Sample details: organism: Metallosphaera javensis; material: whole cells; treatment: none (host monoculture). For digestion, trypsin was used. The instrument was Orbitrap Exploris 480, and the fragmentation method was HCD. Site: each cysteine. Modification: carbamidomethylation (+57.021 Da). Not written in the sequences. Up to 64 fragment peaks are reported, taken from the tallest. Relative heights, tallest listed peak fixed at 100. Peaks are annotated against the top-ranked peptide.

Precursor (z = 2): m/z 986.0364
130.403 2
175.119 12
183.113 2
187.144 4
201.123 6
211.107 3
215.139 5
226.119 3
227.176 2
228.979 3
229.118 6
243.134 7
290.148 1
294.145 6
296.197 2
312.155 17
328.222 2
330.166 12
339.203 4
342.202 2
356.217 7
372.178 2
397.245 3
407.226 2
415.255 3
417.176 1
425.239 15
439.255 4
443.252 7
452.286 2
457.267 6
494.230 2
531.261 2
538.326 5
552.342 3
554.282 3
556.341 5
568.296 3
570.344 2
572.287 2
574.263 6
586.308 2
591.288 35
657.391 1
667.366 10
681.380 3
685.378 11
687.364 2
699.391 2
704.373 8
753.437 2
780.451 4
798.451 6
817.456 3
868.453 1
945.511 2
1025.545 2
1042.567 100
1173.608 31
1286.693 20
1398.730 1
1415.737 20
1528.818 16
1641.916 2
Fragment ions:
m/z 175.119: y1
m/z 290.148: y2
m/z 591.288: y5
m/z 704.373: y6
m/z 817.456: y7
m/z 945.511: y8
m/z 1042.567: y9
m/z 1173.608: y10
m/z 1286.693: y11
m/z 1415.737: y12
m/z 1528.818: y13
m/z 1641.916: y14
m/z 229.118: b2
m/z 330.166: b3
m/z 443.252: b4
m/z 685.378: b6
m/z 574.263: y5-NH3
m/z 1025.545: y9-NH3
m/z 211.107: b2-H2O
m/z 312.155: b3-H2O
m/z 425.239: b4-H2O
m/z 538.326: b5-H2O
m/z 667.366: b6-H2O
m/z 780.451: b7-H2O
m/z 201.123: a2
m/z 415.255: a4
m/z 187.144: int TI-CO
m/z 215.139: int TI
m/z 226.119: int PQ
m/z 227.176: int IL
m/z 243.134: int LE
m/z 328.222: int TIL
m/z 339.203: int PQL
m/z 356.217: int ILE
m/z 417.176: int PGFD
m/z 452.286: int PQLL
m/z 457.267: int TILE
First choice: EVTILELMPQLLPGFDR - confident
Mods: none
Chemical formula: C90H147N21O26S
Theoretical neutral mass: 1970.0547 Da
Precursor error: +1.8 ppm
Intensity explained: 85%
Backbone bonds with an ion: 13 of 16
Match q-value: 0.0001
Precursor neutral mass: 1970.058 Da
Stretches of unproven order: E1-V2, P13-F15